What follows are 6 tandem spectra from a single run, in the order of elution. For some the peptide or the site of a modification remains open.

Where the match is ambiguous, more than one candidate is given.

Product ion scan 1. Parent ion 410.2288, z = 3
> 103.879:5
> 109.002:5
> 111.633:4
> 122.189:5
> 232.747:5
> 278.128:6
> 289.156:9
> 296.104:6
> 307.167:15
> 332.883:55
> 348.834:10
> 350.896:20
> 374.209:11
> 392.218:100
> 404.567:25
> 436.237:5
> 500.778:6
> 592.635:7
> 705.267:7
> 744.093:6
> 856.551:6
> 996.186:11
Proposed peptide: unidentified

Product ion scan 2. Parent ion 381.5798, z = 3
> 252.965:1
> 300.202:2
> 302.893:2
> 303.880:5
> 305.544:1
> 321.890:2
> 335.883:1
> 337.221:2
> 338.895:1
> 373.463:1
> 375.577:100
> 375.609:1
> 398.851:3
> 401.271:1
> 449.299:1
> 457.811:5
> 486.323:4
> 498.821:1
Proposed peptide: EVLKVIRTGK
Certainty: 0.80
Lower-ranked matches: anything else (confidence 0.20)
Annotated peaks: 305.544 y8+++, 337.221 y6++, 375.577 precursor-H2O+++, 401.271 y7++, 449.299 y8-NH3++, 457.811 y8++, 498.821 b9++

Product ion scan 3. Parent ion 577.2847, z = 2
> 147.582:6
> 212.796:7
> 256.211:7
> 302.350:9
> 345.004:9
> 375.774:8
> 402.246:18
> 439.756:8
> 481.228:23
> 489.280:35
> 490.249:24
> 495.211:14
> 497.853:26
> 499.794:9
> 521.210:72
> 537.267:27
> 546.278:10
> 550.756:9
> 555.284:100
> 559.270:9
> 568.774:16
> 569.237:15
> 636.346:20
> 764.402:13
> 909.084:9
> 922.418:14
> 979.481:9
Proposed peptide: SSSQQFSGIGR
Certainty: 0.98
Share of listed intensity explained: 28%
Annotated peaks: 402.246 y4+, 489.280 y5+, 490.249 y9++, 568.774 precursor-NH3++, 636.346 y6+, 764.402 y7+, 922.418 b9+, 979.481 y9+

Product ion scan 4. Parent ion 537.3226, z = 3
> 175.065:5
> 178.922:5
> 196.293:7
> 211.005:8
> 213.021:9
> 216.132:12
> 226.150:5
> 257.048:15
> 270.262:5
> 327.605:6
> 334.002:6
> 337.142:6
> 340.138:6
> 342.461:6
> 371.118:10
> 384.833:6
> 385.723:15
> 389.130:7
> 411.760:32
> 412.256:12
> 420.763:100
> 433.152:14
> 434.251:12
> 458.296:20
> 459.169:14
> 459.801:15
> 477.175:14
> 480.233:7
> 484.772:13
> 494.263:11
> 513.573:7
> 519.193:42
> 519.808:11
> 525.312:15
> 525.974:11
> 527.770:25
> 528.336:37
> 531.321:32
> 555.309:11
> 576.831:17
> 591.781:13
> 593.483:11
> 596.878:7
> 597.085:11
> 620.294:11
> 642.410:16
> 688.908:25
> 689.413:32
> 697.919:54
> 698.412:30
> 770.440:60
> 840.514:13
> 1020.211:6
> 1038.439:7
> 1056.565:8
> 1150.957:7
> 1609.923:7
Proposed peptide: SKPKETVPTLAPKTL
Certainty: 0.90
Share of listed intensity explained: 51%
Annotated peaks: 216.132 b2+, 385.723 b7++, 411.760 y8-H2O++, 412.256 y8-NH3++, 420.763 y8++, 434.251 b8++, 458.296 y4+, 484.772 b9++, 531.321 precursor-H2O+++, 555.309 internal-PKETV, 576.831 b11++, 642.410 y6+, 688.908 y13-H2O++, 689.413 b13++, 697.919 y13++, 770.440 b7+, 840.514 y8+

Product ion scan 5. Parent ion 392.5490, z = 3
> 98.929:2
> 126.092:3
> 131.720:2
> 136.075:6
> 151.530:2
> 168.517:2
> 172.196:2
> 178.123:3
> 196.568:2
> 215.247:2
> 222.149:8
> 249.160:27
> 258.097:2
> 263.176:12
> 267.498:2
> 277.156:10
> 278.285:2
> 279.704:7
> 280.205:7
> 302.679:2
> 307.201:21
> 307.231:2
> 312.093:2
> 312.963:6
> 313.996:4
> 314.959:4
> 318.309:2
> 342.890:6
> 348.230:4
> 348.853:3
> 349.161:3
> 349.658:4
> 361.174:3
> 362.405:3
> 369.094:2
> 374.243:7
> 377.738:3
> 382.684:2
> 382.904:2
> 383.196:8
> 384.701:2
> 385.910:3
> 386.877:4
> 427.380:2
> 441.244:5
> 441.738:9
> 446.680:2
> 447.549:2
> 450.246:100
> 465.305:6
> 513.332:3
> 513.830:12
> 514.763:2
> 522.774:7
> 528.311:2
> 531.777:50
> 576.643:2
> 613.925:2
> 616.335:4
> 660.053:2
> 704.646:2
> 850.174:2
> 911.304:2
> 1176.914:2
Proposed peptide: no confident match

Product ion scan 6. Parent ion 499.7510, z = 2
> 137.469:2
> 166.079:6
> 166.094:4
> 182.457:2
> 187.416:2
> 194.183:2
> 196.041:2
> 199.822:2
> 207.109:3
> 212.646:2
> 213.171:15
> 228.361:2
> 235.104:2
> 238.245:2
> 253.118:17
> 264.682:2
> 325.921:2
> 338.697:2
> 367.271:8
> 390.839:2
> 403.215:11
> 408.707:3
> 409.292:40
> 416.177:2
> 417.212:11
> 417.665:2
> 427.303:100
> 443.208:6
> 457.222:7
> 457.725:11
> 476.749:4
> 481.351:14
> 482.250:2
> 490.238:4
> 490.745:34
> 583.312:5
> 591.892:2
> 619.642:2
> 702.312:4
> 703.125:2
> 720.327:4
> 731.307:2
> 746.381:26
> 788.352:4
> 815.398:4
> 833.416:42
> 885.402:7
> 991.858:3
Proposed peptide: LPRTDYSF
Certainty: 0.85
Lower-ranked matches: anything else (confidence 0.15)
Share of listed intensity explained: 37%
Annotated peaks: 235.104 y2-H2O+, 253.118 y2+, 416.177 y3+, 417.212 b7++, 443.208 y7++, 490.745 precursor-H2O++, 583.312 b5+, 720.327 internal-PRTDYS, 746.381 b6+, 788.352 y6+, 815.398 b7-H2O+, 833.416 b7+, 885.402 y7+

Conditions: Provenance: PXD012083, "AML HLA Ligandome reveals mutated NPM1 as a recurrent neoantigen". The sample was sourced from Homo sapiens. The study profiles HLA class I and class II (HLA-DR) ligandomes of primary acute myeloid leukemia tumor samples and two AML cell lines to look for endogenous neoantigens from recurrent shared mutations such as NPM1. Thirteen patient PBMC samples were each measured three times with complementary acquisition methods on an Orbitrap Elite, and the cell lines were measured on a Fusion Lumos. Recorded for this sample: material: peripheral blood mononuclear cells; clinical group: acute myeloid leukemia; extract: HLA-bound peptides (immunoprecipitation). Sample preparation did not include digestion with a protease. The fragments were produced by CID.